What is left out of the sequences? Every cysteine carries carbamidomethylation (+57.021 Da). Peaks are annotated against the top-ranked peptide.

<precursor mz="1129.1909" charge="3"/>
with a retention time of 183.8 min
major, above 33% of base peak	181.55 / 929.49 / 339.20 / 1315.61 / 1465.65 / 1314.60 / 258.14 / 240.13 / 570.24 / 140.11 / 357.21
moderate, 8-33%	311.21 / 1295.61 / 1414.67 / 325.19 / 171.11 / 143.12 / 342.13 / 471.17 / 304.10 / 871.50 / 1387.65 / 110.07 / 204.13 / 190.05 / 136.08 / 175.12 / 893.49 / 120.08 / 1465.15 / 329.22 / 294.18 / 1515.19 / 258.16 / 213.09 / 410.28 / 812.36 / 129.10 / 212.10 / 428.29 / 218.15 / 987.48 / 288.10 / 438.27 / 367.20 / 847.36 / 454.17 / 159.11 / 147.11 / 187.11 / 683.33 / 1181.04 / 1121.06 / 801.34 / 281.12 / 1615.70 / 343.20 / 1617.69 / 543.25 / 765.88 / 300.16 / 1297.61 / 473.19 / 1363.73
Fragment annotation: imm. H at 110.07, imm. F at 120.08, y1-H2O at 129.10, imm. Y at 136.08, a2 at 143.12, y1 at 147.11, b2 at 171.11, y2-NH3 at 187.11, y2 at 204.13, b3-H2O at 240.13, b3 at 258.14, a4 at 329.22, b4-H2O at 339.20, internal-PDE at 342.13, b4 at 357.21, y3 at 367.20, b5-H2O at 438.27, internal-PDEE at 471.17, internal-DEEV at 473.19, internal-PDEEV at 570.24, y7 at 847.36, y11 at 1314.60, y11+i at 1315.61, y25^2 at 1465.15, y25^2+i at 1465.65
Top hit: GLSVVPDEEVIEMYEGSHVPLEQMSDFYGK as its M+1 isotope
Confidence: toss-up, 55%
Close rivals: GLSVVPDEEVIEMYEGSHVPLEQ[Deamidated]MSDFYGK [long shot, 25%]
Deamidation and a 13C precursor both add about 1 Da.
Neutral mass: 3384.551 Da (M+1 peak)

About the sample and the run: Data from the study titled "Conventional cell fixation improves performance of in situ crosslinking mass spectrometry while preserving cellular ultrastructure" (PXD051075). The study's record names Escherichia coli and Homo sapiens. Sample details: strain: A549; material: cells; treatment: 4% formaldehyde fixation; dose: 1 mM labeling reagent; time: 30 min labeling; medium: Ham's F-12K with 10% FBS. The protein sample was treated with trypsin for digestion. Tandem mass spectra were obtained on Orbitrap Eclipse by means of HCD fragmentation.